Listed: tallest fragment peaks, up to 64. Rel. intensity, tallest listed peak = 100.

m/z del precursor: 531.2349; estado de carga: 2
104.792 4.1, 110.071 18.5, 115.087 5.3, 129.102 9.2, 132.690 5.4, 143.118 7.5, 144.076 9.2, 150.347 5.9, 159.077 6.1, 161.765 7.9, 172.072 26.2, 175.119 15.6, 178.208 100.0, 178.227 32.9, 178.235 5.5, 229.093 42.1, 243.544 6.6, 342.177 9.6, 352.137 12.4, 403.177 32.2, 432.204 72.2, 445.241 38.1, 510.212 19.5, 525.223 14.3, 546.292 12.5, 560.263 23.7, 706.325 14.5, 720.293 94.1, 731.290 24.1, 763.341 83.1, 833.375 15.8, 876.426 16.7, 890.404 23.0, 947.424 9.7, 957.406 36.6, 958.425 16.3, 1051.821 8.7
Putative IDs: {"NGGLC(+57.02)QPC(+57.02)R": "99%"}
Modified residues: carbamidomethylation on C5 and carbamidomethylation on C8
Intensity explained: 40%
Bonds covered: 7 of 8
Order taken from the database: P7-C8
Peak identities:
720.293 y_5
432.204 y_3
229.093 b_3
172.072 b_2
560.263 y_4
890.404 y_7
833.375 y_6
175.119 y_1
352.137 y_5-NH3++
947.424 y_8
342.177 b_4
144.076 a_2

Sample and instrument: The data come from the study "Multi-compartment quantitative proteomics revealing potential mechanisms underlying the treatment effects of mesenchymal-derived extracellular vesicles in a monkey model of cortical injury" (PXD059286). Biological source: Macaca mulatta. Recorded for this sample: material: depleted plasma; health: cortical injury of primary motor cortex; time: 14 days after injury (before second infusion). Peptides were generated by digestion with trypsin. Acquired on Orbitrap Fusion Lumos with HCD.